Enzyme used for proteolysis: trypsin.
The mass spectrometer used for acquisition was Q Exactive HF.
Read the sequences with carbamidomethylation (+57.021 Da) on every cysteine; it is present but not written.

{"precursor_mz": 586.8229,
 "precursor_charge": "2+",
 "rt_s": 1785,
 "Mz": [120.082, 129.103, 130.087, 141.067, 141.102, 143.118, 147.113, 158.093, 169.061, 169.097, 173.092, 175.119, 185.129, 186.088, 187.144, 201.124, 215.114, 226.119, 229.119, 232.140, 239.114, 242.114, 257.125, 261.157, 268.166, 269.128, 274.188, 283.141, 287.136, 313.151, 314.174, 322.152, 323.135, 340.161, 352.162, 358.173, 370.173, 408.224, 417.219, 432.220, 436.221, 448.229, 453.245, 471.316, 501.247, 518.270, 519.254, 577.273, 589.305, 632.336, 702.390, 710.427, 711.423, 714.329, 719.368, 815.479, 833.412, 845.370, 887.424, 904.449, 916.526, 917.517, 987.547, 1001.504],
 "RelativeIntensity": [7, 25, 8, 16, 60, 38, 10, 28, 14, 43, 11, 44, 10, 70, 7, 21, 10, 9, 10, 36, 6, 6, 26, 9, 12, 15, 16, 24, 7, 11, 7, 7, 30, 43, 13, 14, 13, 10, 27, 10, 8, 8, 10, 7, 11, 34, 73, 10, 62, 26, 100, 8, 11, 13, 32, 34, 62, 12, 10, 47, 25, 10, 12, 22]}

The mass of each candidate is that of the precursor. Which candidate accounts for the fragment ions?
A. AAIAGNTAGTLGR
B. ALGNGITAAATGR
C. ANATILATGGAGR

ANATILATGGAGR, option C.

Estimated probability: 99%
Fragment ions: y8 702.390 | b2 186.088 | y7 589.305 | y1 175.119 | b4-H2O 340.161 | y2 232.140 | y6 518.270 | y9 815.479 | a2 158.093 | y5 417.219 | b3 257.125 | y10 916.526 | b2-NH3 169.061 | b4 358.173 | AT internal 173.092 | y6-NH3 501.247 | LA internal 185.129 | y2-NH3 215.114 | b5-H2O 453.245 | NAT internal 287.136 | b3-H2O 239.114
Looks chimeric with: GIPANSISAEGR, 2+, precursor 586.31. Ions: b3 268.166 | y4 432.220 | y5 519.254 | y6 632.336 | y7 719.368 | y8 833.412 | y9 904.449 | y10 1001.504